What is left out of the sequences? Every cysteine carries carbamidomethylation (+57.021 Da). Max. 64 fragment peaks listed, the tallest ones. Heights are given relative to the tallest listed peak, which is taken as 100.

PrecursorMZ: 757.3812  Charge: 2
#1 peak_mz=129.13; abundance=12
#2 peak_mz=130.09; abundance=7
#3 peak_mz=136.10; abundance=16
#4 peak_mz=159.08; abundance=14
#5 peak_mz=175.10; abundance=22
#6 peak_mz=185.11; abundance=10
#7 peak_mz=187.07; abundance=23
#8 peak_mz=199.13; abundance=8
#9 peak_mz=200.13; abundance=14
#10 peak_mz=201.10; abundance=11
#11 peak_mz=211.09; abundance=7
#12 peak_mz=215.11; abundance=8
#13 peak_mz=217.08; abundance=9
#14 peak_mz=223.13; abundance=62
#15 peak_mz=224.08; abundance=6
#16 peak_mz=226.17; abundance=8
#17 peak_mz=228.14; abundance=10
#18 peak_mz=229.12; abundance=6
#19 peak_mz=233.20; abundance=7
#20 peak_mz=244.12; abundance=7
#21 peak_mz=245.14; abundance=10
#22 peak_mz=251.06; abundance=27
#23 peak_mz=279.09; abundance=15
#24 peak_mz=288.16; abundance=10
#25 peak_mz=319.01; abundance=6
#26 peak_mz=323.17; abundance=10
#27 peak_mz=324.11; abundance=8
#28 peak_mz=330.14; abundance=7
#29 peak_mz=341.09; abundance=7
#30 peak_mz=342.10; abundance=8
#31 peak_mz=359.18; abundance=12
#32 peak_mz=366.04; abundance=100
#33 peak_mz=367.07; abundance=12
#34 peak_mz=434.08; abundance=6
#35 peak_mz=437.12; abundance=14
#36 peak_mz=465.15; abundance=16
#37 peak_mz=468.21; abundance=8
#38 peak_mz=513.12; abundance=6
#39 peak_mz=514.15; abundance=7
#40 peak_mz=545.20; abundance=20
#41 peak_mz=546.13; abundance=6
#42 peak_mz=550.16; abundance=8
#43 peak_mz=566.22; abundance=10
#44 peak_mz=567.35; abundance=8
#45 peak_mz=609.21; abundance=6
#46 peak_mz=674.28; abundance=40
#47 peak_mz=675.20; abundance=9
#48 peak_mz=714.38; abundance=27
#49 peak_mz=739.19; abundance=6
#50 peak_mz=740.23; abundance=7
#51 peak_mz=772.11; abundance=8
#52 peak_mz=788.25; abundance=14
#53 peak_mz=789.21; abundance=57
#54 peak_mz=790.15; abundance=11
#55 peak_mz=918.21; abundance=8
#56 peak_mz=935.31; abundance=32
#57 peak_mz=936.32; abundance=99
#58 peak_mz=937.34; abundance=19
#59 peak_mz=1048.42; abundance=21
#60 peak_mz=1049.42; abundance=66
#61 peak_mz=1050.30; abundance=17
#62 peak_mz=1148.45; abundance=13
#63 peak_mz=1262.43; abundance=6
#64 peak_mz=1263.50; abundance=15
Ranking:
- SYDVLFN(+0.98)ESVALR [almost certain, 99%]
PTMs: deamidation on N7; Molecular formula: C68H104N16O23; Theoretical neutral mass: 1512.7460 Da; Error: +1.2 ppm; Bonds covered: 10 of 12; Neutral mass: 1512.748 Da; Order taken from the database: S1-Y2, S9-V10
Peak identities:
175.10 → y1
223.13 → a2
251.06 → b2
288.16 → y2
341.09 → y3-H2O
342.10 → y3-NH3
359.18 → y3
366.04 → b3
367.07 → b3 isotope
437.12 → a4
465.15 → b4
545.20 → y5
546.13 → y5 isotope
550.16 → a5
674.28 → y6
675.20 → y6 isotope
789.21 → y7
790.15 → y7 isotope
936.32 → y8
937.34 → y8 isotope
1049.42 → y9
1050.30 → y9 isotope
1148.45 → y10
1263.50 → y11

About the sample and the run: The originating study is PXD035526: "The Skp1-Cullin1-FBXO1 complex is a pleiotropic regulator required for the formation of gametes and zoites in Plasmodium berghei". Source organism: Plasmodium berghei anka. Recorded for this sample: strain: ANKA; extract: anti-HA co-immunoprecipitation. Fragment m/z values are accurate only to about 0.5.